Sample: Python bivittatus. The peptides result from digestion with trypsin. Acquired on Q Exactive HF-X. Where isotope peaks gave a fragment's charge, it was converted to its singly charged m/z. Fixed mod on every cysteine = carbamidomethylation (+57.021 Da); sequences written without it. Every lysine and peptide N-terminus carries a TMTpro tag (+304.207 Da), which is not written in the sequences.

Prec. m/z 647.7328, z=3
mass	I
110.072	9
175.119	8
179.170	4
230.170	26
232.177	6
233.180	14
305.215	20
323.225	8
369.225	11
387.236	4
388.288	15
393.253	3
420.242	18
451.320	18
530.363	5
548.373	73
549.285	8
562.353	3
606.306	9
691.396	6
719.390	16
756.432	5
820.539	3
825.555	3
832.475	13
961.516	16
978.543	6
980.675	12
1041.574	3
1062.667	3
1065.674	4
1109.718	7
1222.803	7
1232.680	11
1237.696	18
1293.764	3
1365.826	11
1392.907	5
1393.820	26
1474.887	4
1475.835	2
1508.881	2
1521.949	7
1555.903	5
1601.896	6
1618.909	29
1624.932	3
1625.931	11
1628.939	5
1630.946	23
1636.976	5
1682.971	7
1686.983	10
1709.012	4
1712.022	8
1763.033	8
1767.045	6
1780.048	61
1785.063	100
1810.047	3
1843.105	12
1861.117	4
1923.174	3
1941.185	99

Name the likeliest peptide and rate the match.
1) DEGLLEKPK (almost certain)

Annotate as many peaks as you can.
451.320 y1; 548.373 y2; 980.675 y3; 1109.718 y4; 1222.803 y5; 1392.907 y7; 1521.949 y8; 420.242 b1; 549.285 b2; 606.306 b3; 719.390 b4; 832.475 b5; 961.516 b6; 1393.820 b7; 530.363 y2-H2O; 691.396 a4; 1365.826 a7; 1941.185 precursor; 305.215 tag ion

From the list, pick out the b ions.
b1, b2, b3, b4, b5, b6 and b7.